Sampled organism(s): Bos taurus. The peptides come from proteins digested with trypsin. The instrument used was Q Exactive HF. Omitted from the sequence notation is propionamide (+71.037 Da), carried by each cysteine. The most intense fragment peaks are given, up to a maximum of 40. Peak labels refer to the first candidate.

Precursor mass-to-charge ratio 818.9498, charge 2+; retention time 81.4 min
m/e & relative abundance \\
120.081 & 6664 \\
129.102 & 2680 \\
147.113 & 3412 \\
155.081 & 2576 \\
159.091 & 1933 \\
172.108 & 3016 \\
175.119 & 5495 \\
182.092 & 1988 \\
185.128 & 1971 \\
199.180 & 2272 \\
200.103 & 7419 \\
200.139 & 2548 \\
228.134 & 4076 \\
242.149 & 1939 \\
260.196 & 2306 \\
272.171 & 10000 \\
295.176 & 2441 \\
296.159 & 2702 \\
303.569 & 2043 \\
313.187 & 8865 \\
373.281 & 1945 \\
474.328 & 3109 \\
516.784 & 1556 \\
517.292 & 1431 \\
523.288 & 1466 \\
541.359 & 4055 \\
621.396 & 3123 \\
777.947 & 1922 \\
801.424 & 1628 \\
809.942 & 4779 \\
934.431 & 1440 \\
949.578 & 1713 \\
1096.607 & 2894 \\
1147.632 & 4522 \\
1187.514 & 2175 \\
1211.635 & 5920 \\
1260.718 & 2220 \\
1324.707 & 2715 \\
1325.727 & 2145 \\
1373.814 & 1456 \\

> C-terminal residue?
K, lysine.

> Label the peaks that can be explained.
b3 = 313.187, b2 = 200.103, imm F = 120.081, y10 = 1211.635, prec-H2O++ = 809.942, y10-CH4SO = 1147.632, y1 = 147.113, y5 = 621.396, y4 = 474.328, a2 = 172.108, y9 = 1096.607, y11 = 1324.707, b3-NH3 = 296.159, y1-H2O = 129.102, b3-H2O = 295.176, y2 = 260.196, y11-CH4SO = 1260.718, b2-H2O = 182.092, AL internal = 185.128, y3 = 373.281, y8 = 949.578, b5-H2O = 523.288

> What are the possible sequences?
QALIDM(ox)NTLFTLLK 99%

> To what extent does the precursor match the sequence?
The theoretical m/z is 818.9526, which gives an error of -3.4 ppm.

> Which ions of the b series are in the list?
b2 and b3.

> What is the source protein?
Iron-sulfur clusters transporter ABCB7, mitochondrial (ABCB7, E1BPL3), residues 436 to 449.

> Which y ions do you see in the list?
y1, y2, y3, y4, y5, y8, y9, y10 and y11.